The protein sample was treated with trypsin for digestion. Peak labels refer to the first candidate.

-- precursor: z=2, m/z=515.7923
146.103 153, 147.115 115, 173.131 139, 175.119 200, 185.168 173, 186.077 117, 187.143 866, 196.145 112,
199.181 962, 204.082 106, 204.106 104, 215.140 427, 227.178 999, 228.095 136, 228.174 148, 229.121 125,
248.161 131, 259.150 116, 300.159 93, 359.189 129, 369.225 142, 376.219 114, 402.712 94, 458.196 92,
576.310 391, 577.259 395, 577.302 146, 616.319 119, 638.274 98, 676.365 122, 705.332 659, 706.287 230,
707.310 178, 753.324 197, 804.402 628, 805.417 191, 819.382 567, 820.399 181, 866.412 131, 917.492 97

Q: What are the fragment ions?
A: 147.115 (y1); 248.161 (y2); 376.219 (y3); 576.310 (y5); 705.332 (y6); 804.402 (y7); 402.712 (y7(2+)); 917.492 (y8); 227.178 (b2); 359.189 (y3-NH3); 199.181 (a2); 229.121 (internal-VE); 300.159 (internal-VEA); 458.196 (internal-EAEQ); 805.417 (y7 13C)

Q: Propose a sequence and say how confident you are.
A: LLVEAEQTK
Chance of being right: 99%

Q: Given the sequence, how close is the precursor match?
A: The calculated value is m/z 515.7926, and the resulting error is -0.6 ppm.

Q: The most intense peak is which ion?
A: m/z 227.178 = b2; the first 2 residues (LL), charge 1+.

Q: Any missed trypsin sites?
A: There are none.